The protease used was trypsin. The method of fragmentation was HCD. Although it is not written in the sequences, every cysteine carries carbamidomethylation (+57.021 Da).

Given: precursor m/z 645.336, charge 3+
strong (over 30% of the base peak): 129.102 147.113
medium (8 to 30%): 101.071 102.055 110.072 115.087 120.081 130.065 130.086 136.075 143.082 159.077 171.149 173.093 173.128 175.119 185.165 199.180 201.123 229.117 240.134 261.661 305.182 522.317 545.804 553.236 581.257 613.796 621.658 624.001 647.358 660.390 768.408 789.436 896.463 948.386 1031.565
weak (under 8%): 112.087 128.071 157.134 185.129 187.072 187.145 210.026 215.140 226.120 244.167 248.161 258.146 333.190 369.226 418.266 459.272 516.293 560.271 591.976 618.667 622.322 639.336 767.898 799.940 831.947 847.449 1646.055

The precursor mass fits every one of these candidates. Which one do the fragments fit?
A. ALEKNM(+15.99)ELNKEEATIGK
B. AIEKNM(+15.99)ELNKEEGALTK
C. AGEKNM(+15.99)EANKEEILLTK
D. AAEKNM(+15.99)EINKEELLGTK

D; AAEKNM(+15.99)EINKEELLGTK. Compare the matched b and y ions: 3 for A, 3 for B, 2 for C and 13 for D.

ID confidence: near certain, 99%
Peak assignments:
129.102 → y1-H2O
147.113 → y1
115.087 → a2
143.082 → b2
624.001 → prec-CH4SO(3+)
102.055 → immonium E
130.086 → y1-NH3
305.182 → y3
789.436 → y7
201.123 → y4-NH3(2+)
660.390 → y6
1031.565 → y9
621.658 → y16(3+)
896.463 → y15(2+)
248.161 → y2
639.336 → prec-H2O(3+)
516.293 → y9(2+)
799.940 → y14-CH4SO(2+)
418.266 → y4
459.272 → y8(2+)
831.947 → y14(2+)
767.898 → y13(2+)